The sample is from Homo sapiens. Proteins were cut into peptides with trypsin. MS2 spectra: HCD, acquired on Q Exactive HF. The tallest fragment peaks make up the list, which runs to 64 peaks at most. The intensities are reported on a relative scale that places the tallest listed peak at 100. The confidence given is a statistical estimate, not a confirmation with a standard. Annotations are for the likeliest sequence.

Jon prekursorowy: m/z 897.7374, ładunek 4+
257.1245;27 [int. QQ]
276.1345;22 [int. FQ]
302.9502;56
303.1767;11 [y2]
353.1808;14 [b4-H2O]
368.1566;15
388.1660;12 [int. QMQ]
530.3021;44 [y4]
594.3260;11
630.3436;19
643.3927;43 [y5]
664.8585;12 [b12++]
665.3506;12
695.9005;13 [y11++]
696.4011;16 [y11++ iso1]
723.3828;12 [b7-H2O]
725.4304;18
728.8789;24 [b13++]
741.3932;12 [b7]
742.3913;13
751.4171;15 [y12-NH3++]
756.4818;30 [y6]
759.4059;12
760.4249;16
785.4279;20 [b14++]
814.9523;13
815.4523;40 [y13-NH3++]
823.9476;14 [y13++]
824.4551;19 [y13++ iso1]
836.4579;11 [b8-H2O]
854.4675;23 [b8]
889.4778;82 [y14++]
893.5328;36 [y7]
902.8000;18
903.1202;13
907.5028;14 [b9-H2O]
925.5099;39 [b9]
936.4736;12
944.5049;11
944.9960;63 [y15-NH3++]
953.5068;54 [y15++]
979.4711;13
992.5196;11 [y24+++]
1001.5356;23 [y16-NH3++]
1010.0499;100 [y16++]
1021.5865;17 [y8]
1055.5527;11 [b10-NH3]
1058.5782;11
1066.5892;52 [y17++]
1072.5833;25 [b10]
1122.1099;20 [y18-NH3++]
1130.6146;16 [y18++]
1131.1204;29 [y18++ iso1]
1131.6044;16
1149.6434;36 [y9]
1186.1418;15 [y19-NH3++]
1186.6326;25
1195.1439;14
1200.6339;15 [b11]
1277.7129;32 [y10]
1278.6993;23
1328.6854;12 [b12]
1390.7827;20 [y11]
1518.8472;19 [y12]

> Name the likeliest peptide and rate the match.
1. EALGNKQLAFQQQLLQMQQLQQQHLLNLQR, 99%

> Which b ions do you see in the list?
b7, b8, b9, b10, b11, b12, b13 and b14.

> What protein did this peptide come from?
Forkhead box protein P4 (FOXP4, Q8IVH2), residues 170 to 199.